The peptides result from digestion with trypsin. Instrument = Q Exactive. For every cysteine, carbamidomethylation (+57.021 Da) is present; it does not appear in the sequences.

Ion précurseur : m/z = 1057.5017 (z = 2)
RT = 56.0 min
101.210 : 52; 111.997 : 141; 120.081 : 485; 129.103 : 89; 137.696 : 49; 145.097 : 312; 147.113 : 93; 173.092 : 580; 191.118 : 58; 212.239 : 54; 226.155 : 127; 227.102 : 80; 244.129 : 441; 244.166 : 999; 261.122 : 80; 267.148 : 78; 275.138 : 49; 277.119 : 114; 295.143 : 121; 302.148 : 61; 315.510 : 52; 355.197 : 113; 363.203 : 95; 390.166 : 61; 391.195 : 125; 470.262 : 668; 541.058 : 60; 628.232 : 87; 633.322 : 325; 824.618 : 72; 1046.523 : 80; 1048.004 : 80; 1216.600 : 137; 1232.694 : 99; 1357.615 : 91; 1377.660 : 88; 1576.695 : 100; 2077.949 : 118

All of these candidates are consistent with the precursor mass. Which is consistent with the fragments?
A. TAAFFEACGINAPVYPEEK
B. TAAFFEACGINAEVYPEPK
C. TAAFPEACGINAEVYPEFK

Selected: B, TAAFFEACGINAEVYPEPK.

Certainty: 99%
Identified fragments: immonium F at 120.081, y1-H2O at 129.103, a2 at 145.097, y1 at 147.113, b2 at 173.092, y2-H2O at 226.155, int. PE at 227.102, b3 at 244.129, y2 at 244.166, int. YP at 261.122, int. FF-CO at 267.148, int. FE at 277.119, int. FF at 295.143, y3-H2O at 355.197, a4 at 363.203, int. YPE at 390.166, b4 at 391.195, y4 at 470.262, y5 at 633.322, y9 at 1046.523, y11 at 1216.600